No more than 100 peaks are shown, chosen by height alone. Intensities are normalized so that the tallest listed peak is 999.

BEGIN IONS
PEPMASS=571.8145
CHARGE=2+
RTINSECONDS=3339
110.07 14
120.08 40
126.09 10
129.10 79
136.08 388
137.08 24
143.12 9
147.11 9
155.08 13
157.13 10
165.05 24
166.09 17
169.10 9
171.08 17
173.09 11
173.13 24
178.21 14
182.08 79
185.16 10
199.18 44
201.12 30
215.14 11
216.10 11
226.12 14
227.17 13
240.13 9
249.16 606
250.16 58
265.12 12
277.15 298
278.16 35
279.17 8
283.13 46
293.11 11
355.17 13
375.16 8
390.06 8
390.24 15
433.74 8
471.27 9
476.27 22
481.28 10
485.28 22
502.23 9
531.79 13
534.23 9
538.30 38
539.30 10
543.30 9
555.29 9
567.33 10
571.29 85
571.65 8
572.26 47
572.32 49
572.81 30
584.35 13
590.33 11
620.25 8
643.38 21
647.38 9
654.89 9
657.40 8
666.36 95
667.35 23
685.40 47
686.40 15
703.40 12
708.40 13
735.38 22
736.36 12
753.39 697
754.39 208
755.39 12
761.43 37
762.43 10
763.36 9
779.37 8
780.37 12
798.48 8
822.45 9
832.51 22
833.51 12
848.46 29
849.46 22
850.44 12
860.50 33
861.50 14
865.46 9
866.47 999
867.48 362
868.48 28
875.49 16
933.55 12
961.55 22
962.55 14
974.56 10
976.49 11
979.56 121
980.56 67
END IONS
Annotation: y1 +Y (182.08), y2 +T (283.13), y4 +RV (538.30), y5 +Q (666.36), y6 +S (753.39), y7 +I (866.47), y7^2 (433.74), y8 +L (979.56), b2 +YL (277.15), b3 +I (390.24), b6 +SQR (761.43), b7 +V (860.50), b8 +T (961.55), b8^2 (481.28), y2-H2O (265.12), y6-H2O (735.38), y6-NH3 (736.36), y7-H2O (848.46), a2 (249.16), a8 (933.55), internal-IS-CO (173.13), internal-LI-CO (199.18), internal-IS (201.12), internal-SQ (216.10), internal-LI (227.17), internal-SQRV (471.27), internal-ISQR (485.28), Y immonium (136.08), Y immonium M+1 (137.08), a2 M+1 (250.16), b2 M+1 (278.16), y4 M+1 (539.30), y6 M+1 (754.39), y6 M+2 (755.39), b6 M+1 (762.43), y7-H2O M+1 (849.46), b7 M+1 (861.50), y7 M+1 (867.48), y7 M+2 (868.48), b8 M+1 (962.55), y8 M+1 (980.56)
Sequences that fit: {"YLISQRVTY": 0.99}
Modified residues: none
Formula: C53H83N13O15
Calculated monoisotopic mass: 1141.6132 Da
Error: +1.1 ppm
Intensity explained: 82%
Bond coverage: 8 of 8
Residues the ladder does not order: none

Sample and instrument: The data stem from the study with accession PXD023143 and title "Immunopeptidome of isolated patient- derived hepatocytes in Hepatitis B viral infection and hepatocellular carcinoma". The material is from Homo sapiens. Measurement was carried out with no protease digestion. MS/MS on Orbitrap Fusion Lumos, fragmentation by HCD.